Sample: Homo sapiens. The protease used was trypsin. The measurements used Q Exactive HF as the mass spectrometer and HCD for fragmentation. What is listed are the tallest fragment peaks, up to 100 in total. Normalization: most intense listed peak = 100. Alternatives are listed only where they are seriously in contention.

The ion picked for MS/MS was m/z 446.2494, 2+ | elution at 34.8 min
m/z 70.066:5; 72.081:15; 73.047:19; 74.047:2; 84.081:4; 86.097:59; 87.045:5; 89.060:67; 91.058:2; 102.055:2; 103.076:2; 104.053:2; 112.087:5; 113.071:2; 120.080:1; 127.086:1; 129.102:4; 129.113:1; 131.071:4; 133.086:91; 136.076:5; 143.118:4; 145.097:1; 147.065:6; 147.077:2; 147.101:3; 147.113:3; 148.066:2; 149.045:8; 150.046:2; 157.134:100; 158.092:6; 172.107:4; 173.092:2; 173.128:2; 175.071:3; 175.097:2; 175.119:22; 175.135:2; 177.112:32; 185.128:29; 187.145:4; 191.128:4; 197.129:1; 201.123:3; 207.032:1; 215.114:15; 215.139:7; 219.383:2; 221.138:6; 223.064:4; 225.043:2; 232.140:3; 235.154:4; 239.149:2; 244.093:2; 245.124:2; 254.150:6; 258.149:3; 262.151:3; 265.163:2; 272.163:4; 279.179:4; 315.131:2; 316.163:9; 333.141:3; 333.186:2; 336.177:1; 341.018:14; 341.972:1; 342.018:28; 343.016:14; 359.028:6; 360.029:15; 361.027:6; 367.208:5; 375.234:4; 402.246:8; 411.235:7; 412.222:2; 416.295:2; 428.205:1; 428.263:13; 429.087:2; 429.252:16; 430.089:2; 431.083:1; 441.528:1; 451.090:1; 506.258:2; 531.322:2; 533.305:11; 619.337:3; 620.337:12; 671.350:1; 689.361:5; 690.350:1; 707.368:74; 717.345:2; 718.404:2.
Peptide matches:
1. AISSSAISR - very high
Chemical formula: C36H66N12O14
Calculated monoisotopic mass: 890.4821 Da
Precursor error: +2.4 ppm
Cleavages seen: 6 of 8
Protein: Cleavage and polyadenylation specificity factor subunit 6 (CPSF6, Q16630)
Residues: 423-431
Observed mass: 890.484 Da
Residues the ladder does not order: A1-I2, S5-A6
Peak identities: 86.097 = Imm-L/I, 112.087 = Imm-R-NH3, 129.113 = Imm-R, 147.077 = SS-CO internal, 157.134 = a2+, 158.092 = y1-NH3+, 173.128 = IS-CO internal, 175.071 = SS internal, 175.119 = y1+, 185.128 = b2+, 201.123 = IS internal, 245.124 = y2-NH3+, 254.150 = b3-H2O+, 258.149 = y5-H2O++, 262.151 = y2+, 272.163 = b3+, 333.141 = SSSA internal, 375.234 = y3+, 428.263 = y4-H2O+, 533.305 = y5+, 620.337 = y6+, 689.361 = y7-H2O+, 707.368 = y7+